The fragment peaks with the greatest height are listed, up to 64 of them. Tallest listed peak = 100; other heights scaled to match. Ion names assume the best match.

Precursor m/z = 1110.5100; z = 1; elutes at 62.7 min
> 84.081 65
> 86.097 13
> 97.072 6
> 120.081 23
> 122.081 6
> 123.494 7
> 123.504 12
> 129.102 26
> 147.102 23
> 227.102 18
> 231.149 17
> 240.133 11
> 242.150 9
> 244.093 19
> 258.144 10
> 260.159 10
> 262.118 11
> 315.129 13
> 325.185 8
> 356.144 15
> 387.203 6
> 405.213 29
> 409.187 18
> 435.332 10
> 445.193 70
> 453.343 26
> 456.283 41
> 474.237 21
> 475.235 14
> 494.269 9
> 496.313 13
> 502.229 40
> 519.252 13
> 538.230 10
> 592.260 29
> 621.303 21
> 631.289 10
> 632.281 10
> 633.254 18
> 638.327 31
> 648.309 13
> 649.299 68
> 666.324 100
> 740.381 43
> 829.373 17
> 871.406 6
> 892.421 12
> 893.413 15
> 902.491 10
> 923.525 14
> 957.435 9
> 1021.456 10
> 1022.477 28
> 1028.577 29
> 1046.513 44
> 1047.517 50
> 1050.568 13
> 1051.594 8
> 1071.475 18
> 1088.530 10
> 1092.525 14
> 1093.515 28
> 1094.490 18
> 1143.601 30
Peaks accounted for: {"84.081": "imm K-NH3", "120.081": "imm F", "258.144": "b2", "356.144": "internal-PEE", "405.213": "b3", "409.187": "internal-FNF", "445.193": "y4", "502.229": "b4-NH3", "519.252": "b4", "538.230": "internal-EFNF", "592.260": "y5", "638.327": "a5", "648.309": "b5-H2O", "649.299": "b5-NH3", "666.324": "b5", "892.421": "b7", "1021.456": "b8"}
Peptide call: KEFNFPEEA
ID confidence: 99%
Modified residues: none
Monoisotopic mass: 1109.5029 Da
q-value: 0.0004
Order not shown by the fragments: K1-E2, P6-E7

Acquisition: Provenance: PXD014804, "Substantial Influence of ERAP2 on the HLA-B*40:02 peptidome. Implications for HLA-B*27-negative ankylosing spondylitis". Taxonomy: Homo sapiens. Digestion: none; peptides measured without protease treatment. Instrument = Q Exactive; fragmentation = HCD.